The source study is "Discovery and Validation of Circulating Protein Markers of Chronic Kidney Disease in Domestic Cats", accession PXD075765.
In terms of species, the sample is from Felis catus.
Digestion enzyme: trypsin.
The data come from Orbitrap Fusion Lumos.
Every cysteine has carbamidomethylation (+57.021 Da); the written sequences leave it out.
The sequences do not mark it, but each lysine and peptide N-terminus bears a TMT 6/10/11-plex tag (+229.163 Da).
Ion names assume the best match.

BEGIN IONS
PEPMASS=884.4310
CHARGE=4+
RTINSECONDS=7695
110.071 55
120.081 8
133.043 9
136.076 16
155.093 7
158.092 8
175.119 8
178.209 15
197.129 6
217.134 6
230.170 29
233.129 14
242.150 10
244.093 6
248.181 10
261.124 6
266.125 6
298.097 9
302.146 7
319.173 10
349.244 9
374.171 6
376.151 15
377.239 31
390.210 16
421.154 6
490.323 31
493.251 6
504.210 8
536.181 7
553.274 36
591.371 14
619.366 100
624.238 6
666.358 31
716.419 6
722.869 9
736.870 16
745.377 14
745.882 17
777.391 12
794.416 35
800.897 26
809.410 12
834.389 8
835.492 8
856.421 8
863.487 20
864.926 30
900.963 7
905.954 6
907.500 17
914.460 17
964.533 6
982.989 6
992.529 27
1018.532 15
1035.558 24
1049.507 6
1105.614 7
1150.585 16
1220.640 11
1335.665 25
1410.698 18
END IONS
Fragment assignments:
175.119 → y1+
319.173 → y3+
390.210 → y4+
553.274 → y5+
666.358 → y6+
794.416 → y7+
907.500 → y8+
1035.558 → y9+
1150.585 → y10+
1410.698 → y12+
377.239 → b1+
490.323 → b2+
619.366 → b3+
716.419 → b4+
863.487 → b5+
992.529 → b6+
1105.614 → b7+
1220.640 → b8+
1335.665 → b9+
736.870 → b10++
800.897 → b11++
864.926 → b12++
914.460 → b13++
982.989 → b14++
158.092 → y1-NH3+
302.146 → y3-NH3+
777.391 → y7-NH3+
1018.532 → y9-NH3+
905.954 → b13-NH3++
349.244 → a1+
591.371 → a3+
835.492 → a5+
964.533 → a6+
233.129 → internal PY-CO
242.150 → internal QL
244.093 → internal DQ
261.124 → internal PY
266.125 → internal HQ
298.097 → internal HC
374.171 → internal EPF
376.151 → internal PYD
421.154 → internal CPY
493.251 → internal HQQV
504.210 → internal PYDQ
536.181 → internal CPYD
110.071 → Imm-H
120.081 → Imm-F
133.043 → Imm-C(cam)
136.076 → Imm-Y
230.170 → tag ion
Peptide matches:
* FLEPFEIDDHQQVHCPYDQLQIYASGR [99%]
Modified residues: only the fixed ones
Formula: C156[13C]4H233N40[15N]O48S
Theoretical neutral mass: 3533.6877 Da
Mass error: +2.0 ppm
Explained intensity: 87%
Backbone bonds with an ion: 24 of 26
From protein: complement subcomponent C1r (C1R, A0ABI7YST5)
Residues: 282-308
Protein's organism: Felis catus
Measured neutral mass: 3533.695 Da
Order not fixed by the main ion series: P16-Y17, S25-G26